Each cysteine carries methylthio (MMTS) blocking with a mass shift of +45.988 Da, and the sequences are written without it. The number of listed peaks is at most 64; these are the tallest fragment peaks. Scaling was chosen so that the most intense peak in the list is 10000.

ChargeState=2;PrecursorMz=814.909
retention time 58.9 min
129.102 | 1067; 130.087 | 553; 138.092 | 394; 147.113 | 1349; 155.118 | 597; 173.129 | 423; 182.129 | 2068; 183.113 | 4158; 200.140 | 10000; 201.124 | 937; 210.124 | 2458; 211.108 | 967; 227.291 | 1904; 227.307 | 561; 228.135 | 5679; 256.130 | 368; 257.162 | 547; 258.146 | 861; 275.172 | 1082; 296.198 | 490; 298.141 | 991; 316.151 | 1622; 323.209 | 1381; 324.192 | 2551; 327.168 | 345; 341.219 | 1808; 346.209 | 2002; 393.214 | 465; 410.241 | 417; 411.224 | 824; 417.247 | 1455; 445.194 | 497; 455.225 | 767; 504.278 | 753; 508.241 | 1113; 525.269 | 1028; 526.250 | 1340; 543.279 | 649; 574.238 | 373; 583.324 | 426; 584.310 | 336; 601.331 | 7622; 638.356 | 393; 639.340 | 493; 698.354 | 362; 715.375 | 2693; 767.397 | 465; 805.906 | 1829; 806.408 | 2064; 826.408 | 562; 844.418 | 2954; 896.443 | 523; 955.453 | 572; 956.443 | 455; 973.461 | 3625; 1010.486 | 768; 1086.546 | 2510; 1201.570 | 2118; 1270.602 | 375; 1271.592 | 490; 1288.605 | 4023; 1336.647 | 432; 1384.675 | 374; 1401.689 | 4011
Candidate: QVLSDLQ(+0.98)ENPSAAQK, probability 0.99
PTMs: deamidation on Q7; Formula: C68H113N19O27; Precursor neutral mass: 1627.803 Da; Residues the ladder does not order: Q1-V2
Interpreted peaks: y1 = 147.113; y2 = 275.172; y3 = 346.209; y4 = 417.247; y5 = 504.278; y6 = 601.331; y7 = 715.375; y8 = 844.418; y9 = 973.461; y10 = 1086.546; y11 = 1201.570; y12 = 1288.605; y13 = 1401.689; b2 = 228.135; b3 = 341.219; b5 = 543.279; y1-H2O = 129.102; y1-NH3 = 130.087; y2-H2O = 257.162; y2-NH3 = 258.146; y6-H2O = 583.324; y6-NH3 = 584.310; y7-NH3 = 698.354; y8-H2O = 826.408; y9-H2O = 955.453; y9-NH3 = 956.443; y12-H2O = 1270.602; b2-H2O = 210.124; b2-NH3 = 211.108; b3-H2O = 323.209; b3-NH3 = 324.192; b4-H2O = 410.241; b4-NH3 = 411.224; b5-H2O = 525.269; b5-NH3 = 526.250; b6-H2O = 638.356; b6-NH3 = 639.340; b7-H2O = 767.397; b8-H2O = 896.443; b9-H2O = 1010.486; b13-H2O = 1336.647; a2 = 200.140; precursor-H2O++ = 805.906; internal LS-CO = 173.129; internal LS-H2O = 183.113; internal LS = 201.124; internal PSA = 256.130; internal LSD-H2O = 298.141; internal LSD = 316.151; internal PSAA = 327.168; internal SDLQ(+0.98) = 445.194; internal PSAAQ = 455.225; precursor-H2O++ iso1 = 806.408

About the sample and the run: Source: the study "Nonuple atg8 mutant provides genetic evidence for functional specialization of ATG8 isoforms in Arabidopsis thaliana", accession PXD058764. The sample was obtained from Arabidopsis thaliana. Conditions of this sample: strain: Col-0; material: seedlings, 7-day-old; extract: streptavidin pull-down of biotinylated proteins, on-bead trypsin digest. Digestion enzyme: trypsin. How were the spectra acquired? On Orbitrap Exploris 480, using HCD.